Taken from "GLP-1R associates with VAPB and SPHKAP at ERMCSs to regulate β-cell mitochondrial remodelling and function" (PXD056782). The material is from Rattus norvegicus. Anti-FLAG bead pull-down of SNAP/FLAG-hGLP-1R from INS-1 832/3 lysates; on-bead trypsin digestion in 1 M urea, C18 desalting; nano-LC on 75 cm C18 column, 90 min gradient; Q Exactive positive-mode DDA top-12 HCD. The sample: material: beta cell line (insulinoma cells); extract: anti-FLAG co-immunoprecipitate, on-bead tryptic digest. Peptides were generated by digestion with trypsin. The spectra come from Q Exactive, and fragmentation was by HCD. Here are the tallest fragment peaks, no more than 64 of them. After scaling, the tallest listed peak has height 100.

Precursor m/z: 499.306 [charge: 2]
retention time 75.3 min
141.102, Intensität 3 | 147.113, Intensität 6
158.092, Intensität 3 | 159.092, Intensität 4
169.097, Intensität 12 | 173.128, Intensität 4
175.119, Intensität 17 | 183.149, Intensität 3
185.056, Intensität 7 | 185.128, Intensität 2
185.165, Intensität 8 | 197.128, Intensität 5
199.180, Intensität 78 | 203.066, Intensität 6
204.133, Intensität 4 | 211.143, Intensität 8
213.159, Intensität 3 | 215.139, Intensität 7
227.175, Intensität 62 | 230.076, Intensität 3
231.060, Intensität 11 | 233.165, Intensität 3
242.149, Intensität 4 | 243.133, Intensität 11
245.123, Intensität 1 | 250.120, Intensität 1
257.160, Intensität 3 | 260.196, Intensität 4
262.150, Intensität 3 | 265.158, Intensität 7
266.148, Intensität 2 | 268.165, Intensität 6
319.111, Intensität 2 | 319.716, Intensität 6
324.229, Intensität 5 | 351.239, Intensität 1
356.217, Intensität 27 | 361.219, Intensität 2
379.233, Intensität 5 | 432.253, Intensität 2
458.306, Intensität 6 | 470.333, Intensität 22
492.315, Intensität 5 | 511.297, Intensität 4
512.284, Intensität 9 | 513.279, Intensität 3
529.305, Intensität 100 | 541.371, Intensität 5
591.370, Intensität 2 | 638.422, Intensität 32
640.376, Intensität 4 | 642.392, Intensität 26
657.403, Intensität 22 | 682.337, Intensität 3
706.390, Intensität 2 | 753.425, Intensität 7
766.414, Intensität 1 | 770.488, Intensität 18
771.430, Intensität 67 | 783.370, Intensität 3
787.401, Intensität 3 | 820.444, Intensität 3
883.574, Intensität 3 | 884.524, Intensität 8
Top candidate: LLEIPAVSR
Confidence in the match: firm, 99%
Monoisotopic mass: 996.5968 Da | Share of listed intensity explained: 67% | Backbone bonds with an ion: 8 of 8 | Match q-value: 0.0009
Labelled peaks: 529.305 (y5+), 199.180 (a2+), 771.430 (y7+), 227.175 (b2+), 356.217 (b3+), 642.392 (y6+), 175.119 (y1+), 169.097 (internal PA), 243.133 (internal LE), 512.284 (y5-NH3+), 884.524 (y8+), 211.143 (internal IP), 265.158 (y5++), 753.425 (y7-H2O+), 215.139 (internal LE-CO), 268.165 (internal PAV), 511.297 (y5-H2O+), 158.092 (y1-NH3+), 183.149 (internal IP-CO), 141.102 (internal PA-CO), 262.150 (y2+), 432.253 (y4+), 361.219 (y3+), 245.123 (y2-NH3+)